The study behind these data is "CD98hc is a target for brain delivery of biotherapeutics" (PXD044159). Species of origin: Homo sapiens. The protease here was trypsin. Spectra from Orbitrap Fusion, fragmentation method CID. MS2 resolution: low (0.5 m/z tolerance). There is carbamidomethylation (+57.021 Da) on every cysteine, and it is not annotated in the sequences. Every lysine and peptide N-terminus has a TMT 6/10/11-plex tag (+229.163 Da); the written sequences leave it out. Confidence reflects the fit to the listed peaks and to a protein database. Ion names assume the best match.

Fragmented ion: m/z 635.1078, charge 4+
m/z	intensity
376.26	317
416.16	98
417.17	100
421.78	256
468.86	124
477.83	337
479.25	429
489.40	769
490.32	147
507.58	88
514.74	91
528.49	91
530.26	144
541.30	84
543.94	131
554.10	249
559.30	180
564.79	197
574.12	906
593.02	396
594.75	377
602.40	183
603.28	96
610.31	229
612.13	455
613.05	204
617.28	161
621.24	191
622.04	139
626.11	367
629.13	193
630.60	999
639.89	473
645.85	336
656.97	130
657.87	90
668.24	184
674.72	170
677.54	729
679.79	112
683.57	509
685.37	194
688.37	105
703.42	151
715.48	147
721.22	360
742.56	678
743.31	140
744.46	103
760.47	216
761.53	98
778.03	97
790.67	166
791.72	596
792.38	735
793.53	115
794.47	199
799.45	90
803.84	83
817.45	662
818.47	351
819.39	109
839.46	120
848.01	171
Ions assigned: 376.26 -> y1, 489.40 -> y2, 703.42 -> y4, 760.47 -> y5, 817.45 -> y6, 790.67 -> y14++, 848.01 -> y15++, 479.25 -> b6++, 656.97 -> b10++, 742.56 -> b12++, 792.38 -> b13++, 574.12 -> b14+++, 645.85 -> b17+++, 683.57 -> b18+++, 721.22 -> b19+++, 602.40 -> y3 or a3, 685.37 -> b11++ or y4-H2O, 490.32 -> y2 isotope, 761.53 -> y5 isotope, 818.47 -> y6 isotope
Sequence: IMRPDDANVAGNVHGGTILK picked at isotope +1 (confidence 90%)
Mods: only the fixed ones
Elemental formula: C104[13C]8H188N30[15N]2O32S
Monoisotopic mass: 2535.3997 Da
Explained intensity: 44%
Taxon: Homo sapiens
Stretches of unproven order: I1-D5, A7-A10, G11-N12